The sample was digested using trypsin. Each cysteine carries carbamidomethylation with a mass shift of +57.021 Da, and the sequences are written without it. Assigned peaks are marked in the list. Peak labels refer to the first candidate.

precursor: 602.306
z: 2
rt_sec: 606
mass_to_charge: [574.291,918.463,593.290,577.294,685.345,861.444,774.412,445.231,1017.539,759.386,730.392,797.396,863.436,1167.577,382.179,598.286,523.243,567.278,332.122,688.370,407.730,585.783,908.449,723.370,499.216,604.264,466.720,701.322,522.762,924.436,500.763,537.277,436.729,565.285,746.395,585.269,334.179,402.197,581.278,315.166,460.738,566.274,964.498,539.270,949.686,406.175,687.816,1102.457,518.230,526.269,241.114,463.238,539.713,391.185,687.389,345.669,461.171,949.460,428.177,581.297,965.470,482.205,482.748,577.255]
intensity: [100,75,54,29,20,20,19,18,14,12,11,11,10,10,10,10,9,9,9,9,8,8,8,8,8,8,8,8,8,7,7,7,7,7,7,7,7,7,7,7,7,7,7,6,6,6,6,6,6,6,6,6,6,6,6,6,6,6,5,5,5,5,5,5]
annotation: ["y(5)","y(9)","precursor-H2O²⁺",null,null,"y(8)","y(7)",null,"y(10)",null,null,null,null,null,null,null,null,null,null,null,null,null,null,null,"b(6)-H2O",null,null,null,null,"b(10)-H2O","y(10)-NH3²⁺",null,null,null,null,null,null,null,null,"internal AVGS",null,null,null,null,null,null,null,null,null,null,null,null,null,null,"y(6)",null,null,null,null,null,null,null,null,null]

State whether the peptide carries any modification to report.
None to report.

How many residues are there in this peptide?
The peptide is 12 residues long.

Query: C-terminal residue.
The residue is arginine (R).

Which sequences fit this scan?
DAVGSSIPQSSR
ID confidence: 99%
Close rivals: n/a